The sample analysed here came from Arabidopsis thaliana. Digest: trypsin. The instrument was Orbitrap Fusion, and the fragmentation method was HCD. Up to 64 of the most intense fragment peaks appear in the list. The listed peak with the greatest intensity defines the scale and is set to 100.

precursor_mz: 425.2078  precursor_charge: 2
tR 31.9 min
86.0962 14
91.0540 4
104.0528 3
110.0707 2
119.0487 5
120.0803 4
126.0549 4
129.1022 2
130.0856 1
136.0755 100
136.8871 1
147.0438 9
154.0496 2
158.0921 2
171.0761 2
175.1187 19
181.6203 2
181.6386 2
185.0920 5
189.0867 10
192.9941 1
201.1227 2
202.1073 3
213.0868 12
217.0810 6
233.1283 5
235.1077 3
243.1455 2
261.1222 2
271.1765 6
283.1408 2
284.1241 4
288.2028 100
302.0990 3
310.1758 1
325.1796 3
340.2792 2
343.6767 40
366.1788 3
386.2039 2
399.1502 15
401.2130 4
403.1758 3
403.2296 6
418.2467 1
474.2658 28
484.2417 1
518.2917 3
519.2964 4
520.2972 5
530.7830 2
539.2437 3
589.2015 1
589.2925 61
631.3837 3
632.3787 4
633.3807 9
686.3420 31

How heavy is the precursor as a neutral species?
Multiplying (m/z − 1.00728) by 2 gives a neutral mass of 848.401 Da.

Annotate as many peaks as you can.
* 175.1187 = y1
* 288.2028 = y2
* 403.2296 = y3
* 474.2658 = y4
* 589.2925 = y5
* 686.3420 = y6
* 343.6767 = y6++
* 261.1222 = b2
* 158.0921 = y1-NH3
* 271.1765 = y2-NH3
* 386.2039 = y3-NH3
* 233.1283 = a2
* 185.0920 = PD-CO internal
* 213.0868 = PD internal
* 284.1241 = PDA internal
* 302.0990 = DAD internal
* 399.1502 = PDAD internal
* 86.0962 = immonium L/I
* 136.0755 = immonium Y

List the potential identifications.
1. YPDADLR | 99%